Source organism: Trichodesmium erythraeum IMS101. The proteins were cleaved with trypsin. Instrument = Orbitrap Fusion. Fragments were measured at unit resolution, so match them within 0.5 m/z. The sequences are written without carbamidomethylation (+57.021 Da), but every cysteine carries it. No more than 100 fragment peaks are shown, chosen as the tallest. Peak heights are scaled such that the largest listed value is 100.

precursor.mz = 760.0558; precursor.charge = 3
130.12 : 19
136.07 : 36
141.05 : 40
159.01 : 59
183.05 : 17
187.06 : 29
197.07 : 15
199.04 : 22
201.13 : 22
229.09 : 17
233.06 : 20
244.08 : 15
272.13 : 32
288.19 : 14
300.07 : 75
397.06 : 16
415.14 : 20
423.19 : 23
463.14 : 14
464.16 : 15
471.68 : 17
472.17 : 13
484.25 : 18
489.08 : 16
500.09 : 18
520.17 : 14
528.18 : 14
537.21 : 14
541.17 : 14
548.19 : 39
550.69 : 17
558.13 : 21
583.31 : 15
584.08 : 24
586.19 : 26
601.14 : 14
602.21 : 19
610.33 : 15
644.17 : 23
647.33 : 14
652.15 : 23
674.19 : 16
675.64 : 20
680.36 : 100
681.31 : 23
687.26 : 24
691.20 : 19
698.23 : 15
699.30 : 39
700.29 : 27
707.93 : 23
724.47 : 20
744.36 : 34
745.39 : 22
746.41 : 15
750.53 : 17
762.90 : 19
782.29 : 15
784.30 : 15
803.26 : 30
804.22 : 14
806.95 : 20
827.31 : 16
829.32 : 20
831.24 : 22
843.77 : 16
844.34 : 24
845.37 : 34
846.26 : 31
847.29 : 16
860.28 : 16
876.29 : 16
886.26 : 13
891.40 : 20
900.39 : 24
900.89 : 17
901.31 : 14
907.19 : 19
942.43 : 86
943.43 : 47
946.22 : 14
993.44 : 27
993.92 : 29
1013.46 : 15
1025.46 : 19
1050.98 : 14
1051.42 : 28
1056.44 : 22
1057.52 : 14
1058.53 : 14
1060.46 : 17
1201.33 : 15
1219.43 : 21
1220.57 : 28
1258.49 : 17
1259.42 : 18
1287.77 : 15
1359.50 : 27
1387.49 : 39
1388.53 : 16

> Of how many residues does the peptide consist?
Peptide length = 20 residues.

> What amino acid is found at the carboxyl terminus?
Residue: arginine (R).

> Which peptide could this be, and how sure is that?
LDADIYRPDAAGEFPVILM(+15.99)R
Assignment confidence: firm

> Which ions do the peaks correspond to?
{"300.07": "b3", "1387.49": "b13", "548.19": "y4", "136.07": "Y immonium", "744.36": "y6", "272.13": "a3", "201.13": "a2", "1219.43": "y11", "891.40": "y7", "829.32": "b7-H2O", "415.14": "b4", "1025.46": "y18++", "691.20": "b6", "229.09": "b2", "1258.49": "b12", "1060.46": "y9-NH3", "397.06": "b4-H2O", "1388.53": "b13 isotope", "610.33": "y11++", "647.33": "y5", "528.18": "b5", "601.14": "b11++ or y11-H2O++"}

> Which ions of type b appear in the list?
b2, b3, b4, b5, b6, b12 and b13.

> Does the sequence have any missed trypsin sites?
No, none.

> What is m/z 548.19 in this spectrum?
It is y4 at m/z 548.19: the last 4 residues (ILMR), charge 1+.